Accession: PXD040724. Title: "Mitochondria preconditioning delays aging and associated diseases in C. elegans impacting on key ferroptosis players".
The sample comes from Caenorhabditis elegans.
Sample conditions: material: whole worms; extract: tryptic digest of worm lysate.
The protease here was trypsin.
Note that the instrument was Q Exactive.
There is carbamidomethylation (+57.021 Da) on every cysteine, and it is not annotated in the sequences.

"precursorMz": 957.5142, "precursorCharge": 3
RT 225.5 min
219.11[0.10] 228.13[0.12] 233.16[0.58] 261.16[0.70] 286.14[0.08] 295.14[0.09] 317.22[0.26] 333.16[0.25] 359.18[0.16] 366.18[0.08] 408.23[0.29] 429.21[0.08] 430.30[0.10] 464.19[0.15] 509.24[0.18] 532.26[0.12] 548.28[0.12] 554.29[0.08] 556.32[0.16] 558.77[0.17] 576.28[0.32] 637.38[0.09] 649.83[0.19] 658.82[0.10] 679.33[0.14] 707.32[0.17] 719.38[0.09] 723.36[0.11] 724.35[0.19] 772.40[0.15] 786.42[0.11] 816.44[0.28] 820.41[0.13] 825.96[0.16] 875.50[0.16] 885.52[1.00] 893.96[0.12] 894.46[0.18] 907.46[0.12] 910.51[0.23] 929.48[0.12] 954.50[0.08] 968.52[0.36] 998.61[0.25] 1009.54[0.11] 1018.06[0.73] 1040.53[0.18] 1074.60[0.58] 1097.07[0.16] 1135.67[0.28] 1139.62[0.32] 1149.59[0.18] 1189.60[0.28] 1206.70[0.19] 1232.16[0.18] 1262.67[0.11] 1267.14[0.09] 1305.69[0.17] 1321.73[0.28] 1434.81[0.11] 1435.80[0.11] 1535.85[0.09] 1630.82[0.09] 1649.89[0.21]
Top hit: LFFANMIVDAVNTLDAHLPLNMIGIK
Conf.: 99%
Modified residues: none; Chemical formula: C132H212N32O35S2; Mass error: -0.9 ppm; Matched intensity: 54%; Cleavages seen: 15 of 25; Protein: T-complex protein 1 subunit eta (cct-7, Q9TZS5)
Explained peaks: int(FA) 219.11, int(LN) 228.13, a2+ 233.16, b2+ 261.16, int(VDA) 286.14, int(FF) 295.14, y3+ 317.22, int(FAN) 333.16, int(NMI) 359.18, int(FFA) 366.18, b3+ 408.23, y4+ 430.30, int(FANM) 464.19, b5-NH3+ 576.28, b6-NH3+ 707.32, b6+ 724.35, b7-NH3+ 820.41, y8+ 885.52, y17++ 910.51, y9+ 998.61, y10+ 1135.67, y21++ 1139.62, y11+ 1206.70, y23++ 1232.16, y24++ 1305.69, y12+ 1321.73, y13+ 1434.81, y14+ 1535.85, y15+ 1649.89